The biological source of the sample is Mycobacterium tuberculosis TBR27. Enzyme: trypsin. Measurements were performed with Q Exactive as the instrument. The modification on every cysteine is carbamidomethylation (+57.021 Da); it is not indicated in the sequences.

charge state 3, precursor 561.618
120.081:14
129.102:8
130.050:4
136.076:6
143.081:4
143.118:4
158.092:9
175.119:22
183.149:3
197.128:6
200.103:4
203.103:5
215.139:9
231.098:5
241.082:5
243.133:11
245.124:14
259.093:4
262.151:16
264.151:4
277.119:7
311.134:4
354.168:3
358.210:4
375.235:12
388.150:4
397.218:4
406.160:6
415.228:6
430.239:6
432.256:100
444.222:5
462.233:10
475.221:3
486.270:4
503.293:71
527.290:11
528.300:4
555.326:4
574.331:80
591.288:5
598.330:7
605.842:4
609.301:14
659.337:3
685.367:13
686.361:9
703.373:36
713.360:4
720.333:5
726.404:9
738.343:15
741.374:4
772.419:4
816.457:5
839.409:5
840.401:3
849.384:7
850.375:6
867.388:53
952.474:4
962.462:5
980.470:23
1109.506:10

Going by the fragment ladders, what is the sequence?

The 3+ precursor at m/z 561.618 corresponds to a neutral mass of 1681.832 Da.

y series read C-terminus first; origin at water plus a proton (19.018):
y1 175.119: +156.101 = R
y2 262.151: +87.032 = S
y3 375.235: +113.084 = L/I
y4 432.256: +57.021 = G
y5 503.293: +71.037 = A
y6 574.331: +71.038 = A
y7 703.373: +129.042 = E
y8 816.457: +113.084 = L/I
Interval from the last y ion to the full peptide (MH+): 866.38 = a gap, not read here

b series read N-terminus first; origin at a proton (1.007):
b ion 462.233: +461.226 = a gap, not read here
b ion 609.301: +147.068 = F
b ion 738.343: +129.042 = E
b ion 867.388: +129.045 = E
b ion 980.470: +113.082 = L/I
b ion 1109.506: +129.036 = E

Result: (461.226 Da)FEELEAAGLSR, incomplete where a mass is shown. I and L are not distinguished.

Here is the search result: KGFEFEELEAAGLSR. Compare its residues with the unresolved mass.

461.226 = KGFE (calculated 461.227)
Calculated mass 1681.831 Da; observed 1681.832 Da.

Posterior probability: 0.99
Fragment ions:
120.081,imm F
143.081,internal AA
158.092,y1-NH3
175.119,y1
200.103,internal AAG
215.139,internal EL-CO
231.098,internal EE-CO
241.082,internal EE-H2O
243.133,internal EL
245.124,y2-NH3
259.093,internal EE
262.151,y2
277.119,internal FE
358.210,y3-NH3
375.235,y3
388.150,internal EFE-H2O
406.160,internal EFE
415.228,y4-NH3
432.256,y4
444.222,b4-H2O
462.233,b4
486.270,y5-NH3
503.293,y5
574.331,y6
591.288,b5-H2O
609.301,b5
685.367,y7-H2O
686.361,y7-H2O iso1
703.373,y7
720.333,b6-H2O
738.343,b6
816.457,y8
849.384,b7-H2O
850.375,b7-H2O iso1
867.388,b7
952.474,a8
962.462,b8-H2O
980.470,b8
1109.506,b9